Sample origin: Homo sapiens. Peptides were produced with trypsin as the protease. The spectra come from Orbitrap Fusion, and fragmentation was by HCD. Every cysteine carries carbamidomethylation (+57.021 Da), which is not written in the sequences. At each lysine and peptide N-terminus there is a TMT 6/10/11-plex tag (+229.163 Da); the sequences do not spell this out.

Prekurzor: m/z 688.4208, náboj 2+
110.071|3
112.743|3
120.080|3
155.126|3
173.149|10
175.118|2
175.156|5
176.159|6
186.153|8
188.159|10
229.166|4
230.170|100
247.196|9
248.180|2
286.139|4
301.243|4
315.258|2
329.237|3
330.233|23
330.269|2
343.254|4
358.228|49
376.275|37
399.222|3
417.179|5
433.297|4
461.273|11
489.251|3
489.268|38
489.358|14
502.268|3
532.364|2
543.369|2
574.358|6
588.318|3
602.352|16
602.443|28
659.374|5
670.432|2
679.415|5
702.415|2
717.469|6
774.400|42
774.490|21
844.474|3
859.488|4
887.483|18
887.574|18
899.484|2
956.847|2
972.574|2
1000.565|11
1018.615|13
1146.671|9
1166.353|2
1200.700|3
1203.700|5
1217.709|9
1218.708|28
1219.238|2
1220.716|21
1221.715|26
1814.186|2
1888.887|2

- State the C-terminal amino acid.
  K, that is, lysine.

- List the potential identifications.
  QMLGDLIK (very strong, 99%)

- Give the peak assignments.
  376.275 y1; 489.358 y2; 602.443 y3; 717.469 y4; 774.490 y5; 887.574 y6; 1018.615 y7; 358.228 b1; 489.268 b2; 602.352 b3; 659.374 b4; 774.400 b5; 887.483 b6; 1000.565 b7; 330.233 a1; 461.273 a2; 574.358 a3; 859.488 a6; 972.574 a7; 679.415 precursor-H2O++; 286.139 internal-LGD; 399.222 internal-LGDL; 417.179 internal-MLGD; 230.170 tag ion

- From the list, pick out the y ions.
  y1, y2, y3, y4, y5, y6 and y7.

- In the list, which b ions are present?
  b1, b2, b3, b4, b5, b6 and b7.

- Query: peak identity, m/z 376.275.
  At m/z 376.275 the ion is y1, which denotes the last residue (K), charge 1+.